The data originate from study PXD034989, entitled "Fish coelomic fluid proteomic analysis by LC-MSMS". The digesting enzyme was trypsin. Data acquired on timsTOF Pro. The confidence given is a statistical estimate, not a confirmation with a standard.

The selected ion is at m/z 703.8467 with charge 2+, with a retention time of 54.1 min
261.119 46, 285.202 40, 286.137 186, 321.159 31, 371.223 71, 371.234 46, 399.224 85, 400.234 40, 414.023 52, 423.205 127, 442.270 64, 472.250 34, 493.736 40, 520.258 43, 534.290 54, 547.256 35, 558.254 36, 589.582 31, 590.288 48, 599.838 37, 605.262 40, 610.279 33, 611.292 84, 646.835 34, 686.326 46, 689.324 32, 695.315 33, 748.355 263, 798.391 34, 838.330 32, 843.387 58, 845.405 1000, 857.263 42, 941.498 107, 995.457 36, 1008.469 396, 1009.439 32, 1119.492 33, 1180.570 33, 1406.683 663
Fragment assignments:
611.292  y4
748.355  y5
845.405  y6
423.205  y6++
1008.469  y7
286.137  b3
399.224  b4
321.159  y2-NH3
1406.683  p
Assignment: DLGLYPHC(cam)IYR
Confidence: 99%
Chemical formula: C64H95N17O17S
Calculated monoisotopic mass: 1405.6813 Da
Matched intensity: 68%
Bonds covered: 5 of 10
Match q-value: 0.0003
Order not shown by the fragments: D1-G3, C8-R11